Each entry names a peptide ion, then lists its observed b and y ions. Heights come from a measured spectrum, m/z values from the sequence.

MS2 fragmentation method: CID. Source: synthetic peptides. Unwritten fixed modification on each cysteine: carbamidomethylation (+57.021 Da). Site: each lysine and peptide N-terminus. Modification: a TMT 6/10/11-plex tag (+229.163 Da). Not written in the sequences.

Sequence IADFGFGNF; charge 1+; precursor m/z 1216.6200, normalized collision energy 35
> 343.254,2 b1
> 414.291,11 b2
> 529.318,100 b3
> 541.241,1 y5
> 676.387,31 b4
> 688.309,3 y6
> 733.408,40 b5
> 874.373,3 y8
> 880.477,59 b6
> 937.498,35 b7
> 1051.541,73 b8

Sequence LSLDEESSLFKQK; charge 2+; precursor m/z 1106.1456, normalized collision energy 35
> 343.254,10 b1
> 376.276,17 y1
> 430.286,16 b2
> 504.334,24 y2
> 543.370,14 b3
> 604.892,4 y6^2+
> 648.408,15 y7^2+
> 658.397,100 b4
> 712.929,15 y8^2+
> 777.451,80 y9^2+
> 787.440,31 b5
> 834.964,7 y10^2+
> 854.482,19 b11^2+
> 861.592,65 y3
> 891.506,4 y11^2+
> 916.482,47 b6
> 918.511,36 b12^2+
> 935.022,34 y12^2+
> 1003.515,16 b7
> 1008.661,43 y4
> 1090.547,7 b8
> 1121.745,14 y5
> 1203.631,16 b9
> 1208.777,28 y6
> 1295.809,60 y7
> 1350.699,23 b10
> 1424.851,28 y8
> 1553.894,83 y9
> 1668.921,23 y10
> 1707.957,13 b11
> 1782.005,4 y11
> 1836.016,13 b12
> 1869.037,16 y12

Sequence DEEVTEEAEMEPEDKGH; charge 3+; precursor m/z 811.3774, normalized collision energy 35
> 285.682,4 y3^2+
> 343.195,2 y4^2+
> 345.197,3 b1
> 456.243,36 y6^2+
> 474.240,6 b2
> 520.764,2 y7^2+
> 570.356,8 y3
> 586.284,8 y8^2+
> 603.282,8 b3
> 650.806,2 y9^2+
> 685.383,5 y4
> 686.324,11 y10^2+
> 702.351,22 b4
> 750.846,8 y11^2+
> 803.398,100 b5
> 865.891,5 y13^2+
> 911.478,72 y6
> 932.441,15 b6
> 979.946,2 y15^2+
> 1040.521,10 y7
> 1061.484,18 b7
> 1110.517,17 b15^2+
> 1132.521,8 b8
> 1139.028,25 b16^2+
> 1171.562,4 y8
> 1261.563,16 b9
> 1300.604,2 y9
> 1392.604,11 b10
> 1521.646,11 b11
> 1862.769,1 b14

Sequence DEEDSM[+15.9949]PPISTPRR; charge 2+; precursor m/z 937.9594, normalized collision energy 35
> 345.197,11 b1
> 474.240,5 b2
> 579.308,5 y10^2+
> 603.282,11 b3
> 718.309,100 b4
> 765.865,26 y13^2+
> 805.341,5 b5
> 850.904,11 b13^2+
> 923.542,11 y8
> 952.377,5 b6
> 1157.609,42 y10
> 1700.800,5 b13

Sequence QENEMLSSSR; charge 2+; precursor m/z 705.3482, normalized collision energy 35
> 262.151,3 y2
> 349.183,6 y3
> 358.229,31 b1
> 436.215,19 y4
> 487.271,58 b2
> 526.737,1 y9^2+
> 549.299,12 y5
> 601.314,32 b3
> 680.340,92 y6
> 730.357,100 b4
> 809.382,20 y7
> 861.397,99 b5
> 923.425,69 y8
> 974.481,78 b6
> 1052.468,62 y9
> 1061.513,36 b7
> 1148.546,10 b8
> 1235.578,29 b9

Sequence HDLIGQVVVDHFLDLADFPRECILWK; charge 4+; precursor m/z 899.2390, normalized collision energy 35
> 298.174,1 b3^2+
> 367.229,2 b1
> 376.276,9 y1
> 383.226,1 b5^2+
> 444.255,1 y8^3+
> 447.256,16 b6^2+
> 474.781,2 y5^2+
> 481.603,2 b11^3+
> 482.256,10 b2
> 496.790,10 b7^2+
> 530.626,2 b12^3+
> 546.324,3 b8^2+
> 562.355,5 y2
> 595.340,9 b3
> 617.352,4 y7^2+
> 644.358,2 b15^3+
> 653.372,5 b10^2+
> 665.879,6 y8^2+
> 668.037,1 b16^3+
> 669.031,4 y14^3+
> 675.439,7 y3
> 708.424,12 b4
> 718.054,5 y15^3+
> 721.901,20 b11^2+
> 739.413,100 y9^2+
> 755.402,4 b18^3+
> 763.740,7 y16^3+
> 765.446,6 b5
> 787.753,2 b19^3+
> 788.523,4 y4
> 795.435,15 b12^2+
> 796.926,10 y10^2+
> 802.082,6 y17^3+
> 832.445,21 y11^2+
> 835.105,6 y18^3+
> 851.978,14 b13^2+
> 868.128,17 y19^3+
> 882.801,35 b21^3+
> 888.987,21 y12^2+
> 893.504,3 b6
> 901.151,2 y20^3+
> 909.491,21 b14^2+
> 936.144,3 b22^3+
> 943.837,2 y21^3+
> 946.501,26 y13^2+
> 948.554,3 y5
> 962.844,3 y22^3+
> 966.033,4 b15^2+
> 973.839,3 b23^3+
> 992.573,10 b7
> 1000.539,3 y23^3+
> 1001.552,11 b16^2+
> 1003.043,48 y14^2+
> 1011.534,5 b24^3+
> 1038.233,11 y24^3+
> 1059.065,57 b17^2+
> 1073.560,3 b25^3+
> 1076.577,32 y15^2+
> 1077.596,10 y6
> 1091.641,8 b8
> 1132.599,5 b18^2+
> 1145.106,10 y16^2+
> 1181.126,2 b19^2+
> 1190.709,8 b9
> 1202.620,17 y17^2+
> 1233.698,2 y7
> 1252.154,15 y18^2+
> 1259.176,1 b20^2+
> 1301.688,11 y19^2+
> 1305.736,13 b10
> 1351.222,2 y20^2+
> 1443.762,2 y22^2+
> 1477.819,2 y9

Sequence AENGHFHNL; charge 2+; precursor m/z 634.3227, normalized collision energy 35
> 246.145,1 y2
> 369.690,4 b5^2+
> 383.204,12 y3
> 430.250,3 b2
> 443.224,6 b6^2+
> 511.754,51 b7^2+
> 530.272,5 y4
> 544.293,2 b3
> 568.775,100 b8^2+
> 601.314,19 b4
> 738.373,16 b5
> 838.395,2 y7
> 885.442,34 b6
> 1022.501,2 b7

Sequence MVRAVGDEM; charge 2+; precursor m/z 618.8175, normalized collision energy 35
> 361.211,2 b1
> 394.128,2 y3
> 460.279,2 b2
> 479.771,100 b7^2+
> 544.292,18 b8^2+
> 777.356,1 y7
> 786.486,1 b5
> 876.424,2 y8
> 958.534,1 b7